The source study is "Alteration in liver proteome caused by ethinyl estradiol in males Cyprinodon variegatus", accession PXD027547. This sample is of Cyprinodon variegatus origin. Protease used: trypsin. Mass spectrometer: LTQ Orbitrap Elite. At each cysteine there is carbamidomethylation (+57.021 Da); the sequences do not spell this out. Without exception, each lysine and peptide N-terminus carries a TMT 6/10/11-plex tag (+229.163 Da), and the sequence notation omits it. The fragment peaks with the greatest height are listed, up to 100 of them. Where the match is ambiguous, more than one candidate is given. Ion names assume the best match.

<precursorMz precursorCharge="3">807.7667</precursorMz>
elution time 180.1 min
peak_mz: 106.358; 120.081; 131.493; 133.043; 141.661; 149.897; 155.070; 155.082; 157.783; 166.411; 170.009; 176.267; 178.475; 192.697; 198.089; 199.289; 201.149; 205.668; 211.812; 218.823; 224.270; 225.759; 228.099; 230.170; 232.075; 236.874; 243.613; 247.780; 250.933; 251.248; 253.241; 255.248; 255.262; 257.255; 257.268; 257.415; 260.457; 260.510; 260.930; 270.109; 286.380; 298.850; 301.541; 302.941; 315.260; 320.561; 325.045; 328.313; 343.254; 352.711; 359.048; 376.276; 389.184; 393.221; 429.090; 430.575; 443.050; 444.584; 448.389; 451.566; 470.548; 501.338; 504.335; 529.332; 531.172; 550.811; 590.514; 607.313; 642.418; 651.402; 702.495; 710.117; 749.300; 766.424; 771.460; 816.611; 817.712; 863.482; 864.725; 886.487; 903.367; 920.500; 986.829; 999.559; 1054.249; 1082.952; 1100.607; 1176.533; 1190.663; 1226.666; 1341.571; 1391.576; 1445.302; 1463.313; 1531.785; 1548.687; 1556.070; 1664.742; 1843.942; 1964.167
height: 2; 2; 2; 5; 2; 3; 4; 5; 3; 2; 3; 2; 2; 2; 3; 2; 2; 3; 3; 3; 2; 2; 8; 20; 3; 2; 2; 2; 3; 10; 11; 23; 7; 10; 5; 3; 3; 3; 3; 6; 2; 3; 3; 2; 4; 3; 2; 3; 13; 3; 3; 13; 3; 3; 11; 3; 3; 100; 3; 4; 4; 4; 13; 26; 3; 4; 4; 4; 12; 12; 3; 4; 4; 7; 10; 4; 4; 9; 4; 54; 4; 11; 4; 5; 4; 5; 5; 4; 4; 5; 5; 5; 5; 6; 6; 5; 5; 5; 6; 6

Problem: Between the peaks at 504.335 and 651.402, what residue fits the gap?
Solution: The observed gap, 147.067, agrees with the residue mass of phenylalanine (F), 147.068.

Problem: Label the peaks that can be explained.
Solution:
mz,ion
120.081,immonium F
133.043,immonium C(cam)
230.170,tag ion
270.109,int(GPD)
315.260,a1
343.254,b1
376.276,y1
501.338,a2
504.335,y2
529.332,b2
642.418,b3
651.402,y3
766.424,y4
771.460,b4
863.482,y5
886.487,b5
920.500,y6

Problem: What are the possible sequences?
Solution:
1) IWIEDITGCAIGPDFQK: 99%

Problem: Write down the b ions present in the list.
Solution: b1, b2, b3, b4 and b5.